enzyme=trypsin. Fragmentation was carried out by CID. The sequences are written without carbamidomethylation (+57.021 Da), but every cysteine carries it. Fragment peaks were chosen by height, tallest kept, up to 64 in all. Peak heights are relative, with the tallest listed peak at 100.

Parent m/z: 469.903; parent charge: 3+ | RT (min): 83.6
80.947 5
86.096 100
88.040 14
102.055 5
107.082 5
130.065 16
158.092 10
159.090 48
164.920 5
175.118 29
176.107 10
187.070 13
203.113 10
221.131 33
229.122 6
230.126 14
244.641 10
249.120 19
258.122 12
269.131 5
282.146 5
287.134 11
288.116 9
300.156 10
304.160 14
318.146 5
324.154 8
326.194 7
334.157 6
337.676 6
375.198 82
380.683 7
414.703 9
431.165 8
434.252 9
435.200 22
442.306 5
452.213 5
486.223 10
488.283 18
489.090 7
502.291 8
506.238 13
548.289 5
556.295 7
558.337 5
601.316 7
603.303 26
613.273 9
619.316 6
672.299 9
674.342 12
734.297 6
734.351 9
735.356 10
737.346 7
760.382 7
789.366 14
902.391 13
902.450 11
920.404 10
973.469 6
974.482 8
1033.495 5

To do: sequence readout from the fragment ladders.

Precursor (3+) at m/z 469.903: neutral mass 1406.687 Da.

y series, C-terminal residue first, counted from water plus a proton (19.018):
y1 175.118: +156.100 = R
y2 304.160: +129.042 = E
y3 375.198: +71.038 = A
y4 488.283: +113.085 = L/I
y5 603.303: +115.020 = D
y6 674.342: +71.039 = A
y7 789.366: +115.024 = D
y8 902.450: +113.084 = L/I
y9 973.469: +71.019 = A
The whole peptide (MH+) lies 434.23 above the last y ion, matching a gap (residues unknown)

Reading from the N-terminal end, the b series starts at a proton (1.007):
b2 249.120: +248.113 = a mass that would fit F + T
b3 435.200: +186.080 = W
b4 506.238: +71.038 = A
b5 619.316: +113.078 = L/I
b6 734.351: +115.035 = D
b8 920.404: +186.053 = a mass that would fit A + D, or E + G
b9 1033.495: +113.091 = L/I
From: last b ion; to: whole peptide (MH+ - H2O); difference: 356.19 = a gap (residues unknown)

That gives [248.113 Da]WALDADLAER; these steps do not settle the rest. Read L as L or I.

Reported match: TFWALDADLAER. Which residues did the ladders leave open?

248.113 = TF (calculated 248.116)
Its calculated mass is 1406.683 Da, and the precursor gives 1406.687.

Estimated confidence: 99%
Peak labels: 175.118 [y1]; 304.160 [y2]; 375.198 [y3]; 488.283 [y4]; 244.641 [y4(2+)]; 603.303 [y5]; 674.342 [y6]; 337.676 [y6(2+)]; 789.366 [y7]; 902.450 [y8]; 973.469 [y9]; 249.120 [b2]; 435.200 [b3]; 506.238 [b4]; 619.316 [b5]; 734.351 [b6]; 920.404 [b8]; 1033.495 [b9]; 158.092 [y1-17]; 287.134 [y2-17]; 601.316 [b5-18]; 902.391 [b8-18]; 221.131 [a2]; 187.070 [int DA]; 230.126 [int WA-28]; 258.122 [int WA]; 300.156 [int ALD]; 86.096 [imm. L/I]; 88.040 [imm. D]; 102.055 [imm. E]; 159.090 [imm. W]